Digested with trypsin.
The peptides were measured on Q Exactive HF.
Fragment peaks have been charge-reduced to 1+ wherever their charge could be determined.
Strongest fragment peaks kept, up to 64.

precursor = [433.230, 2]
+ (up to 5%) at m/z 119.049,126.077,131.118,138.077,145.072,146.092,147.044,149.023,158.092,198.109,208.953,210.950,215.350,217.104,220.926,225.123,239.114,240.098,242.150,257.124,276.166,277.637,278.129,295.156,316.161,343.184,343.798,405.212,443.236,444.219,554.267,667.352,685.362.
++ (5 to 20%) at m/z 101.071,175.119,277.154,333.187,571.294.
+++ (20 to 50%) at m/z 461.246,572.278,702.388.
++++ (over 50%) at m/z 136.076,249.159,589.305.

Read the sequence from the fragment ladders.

For the precursor at m/z 433.230 in charge state 2+, the neutral mass is 864.445 Da.

Reading the y ions from the C-terminus, with water plus a proton (19.018) as the start:
y1 175.119: +156.101 = R
y2 276.166: +101.047 = T
y3 333.187: +57.021 = G
y4 461.246: +128.059 = Q
y5 589.305: +128.059 = Q
y6 702.388: +113.083 = L/I
Difference between MH+ and the last y ion: 163.06 = Y

b ladder as read from the N-terminus, with a proton (1.007) as the base:
b2 277.154: +276.147 = a gap that could be L/I + Y
b3 405.212: +128.058 = Q

Answer: the peptide is YLQQGTR, with calculated mass 864.445 Da. The ladders do not distinguish L from I.

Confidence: firm
Peaks accounted for:
y1	175.119
y2	276.166
y3	333.187
y4	461.246
y5	589.305
y5²⁺	295.156
y6	702.388
b2	277.154
b3	405.212
y1-NH3	158.092
y3-NH3	316.161
y4-H2O	443.236
y4-NH3	444.219
y5-H2O	571.294
y6-NH3	685.362
y6-NH3²⁺	343.184
b5-H2O	572.278
a2	249.159
internal LQ	242.150
internal QQ	257.124
immonium Q	101.071
immonium Y	136.076